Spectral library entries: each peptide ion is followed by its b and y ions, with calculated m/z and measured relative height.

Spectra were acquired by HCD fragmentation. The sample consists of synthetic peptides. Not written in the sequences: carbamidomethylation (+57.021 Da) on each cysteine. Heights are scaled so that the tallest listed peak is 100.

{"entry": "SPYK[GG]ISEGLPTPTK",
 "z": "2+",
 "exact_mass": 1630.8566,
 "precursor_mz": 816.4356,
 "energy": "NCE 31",
 "m_z": [147.113, 185.092, 248.160, 345.213, 348.155, 446.261, 543.314, 590.293, 642.862, 656.398, 703.377, 713.419, 724.393, 772.920, 790.409, 842.462, 919.452, 929.494, 976.473, 1042.578, 1089.557, 1284.716, 1287.658, 1447.779],
 "h": [17, 20, 6, 91, 15, 5, 60, 45, 8, 6, 31, 24, 18, 25, 8, 14, 10, 100, 8, 76, 25, 20, 7, 11],
 "assignment": ["y1", "b2", "y2", "y3", "b3", "y4", "y5", "b4", "y11²⁺", "y6", "b5", "y7", "y12²⁺", "y13²⁺", "b6", "y8", "b7", "y9", "b8", "y10", "b9", "y11", "b11", "y12"]}

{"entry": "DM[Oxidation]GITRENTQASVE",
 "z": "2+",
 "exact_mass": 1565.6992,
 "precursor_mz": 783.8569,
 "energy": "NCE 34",
 "m_z": [148.060, 247.129, 263.070, 320.091, 334.161, 410.187, 433.175, 467.208, 517.249, 517.732, 533.257, 534.223, 567.773, 581.761, 617.280, 660.796, 690.324, 819.367, 933.409, 1033.491, 1034.457, 1134.539, 1162.516, 1233.553, 1304.644, 1320.585],
 "h": [74, 100, 88, 65, 15, 2, 26, 16, 23, 52, 3, 7, 11, 38, 40, 9, 16, 18, 33, 7, 41, 33, 24, 21, 10, 14],
 "assignment": ["y1", "y2", "b2", "b3", "y3", "b7²⁺", "b4", "b8²⁺", "y9²⁺", "b9²⁺", "y5", "b5", "y10²⁺", "b10²⁺", "b11²⁺", "b12²⁺", "b6", "b7", "b8", "y9", "b9", "y10", "b10", "b11", "y12", "b12"]}

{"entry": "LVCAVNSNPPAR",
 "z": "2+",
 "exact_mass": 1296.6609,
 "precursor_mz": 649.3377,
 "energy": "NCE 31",
 "m_z": [175.119, 213.160, 246.156, 343.209, 373.190, 440.262, 444.228, 543.261, 554.305, 592.796, 641.337, 755.379, 854.448, 858.414, 925.485, 1085.516, 1184.584],
 "h": [8, 25, 2, 12, 30, 91, 23, 18, 20, 2, 34, 100, 77, 2, 68, 89, 2],
 "assignment": ["y1", "b2", "y2", "y3", "b3", "y4", "b4", "y10²⁺", "y5", "y11²⁺", "y6", "y7", "y8", "b8", "y9", "y10", "y11"]}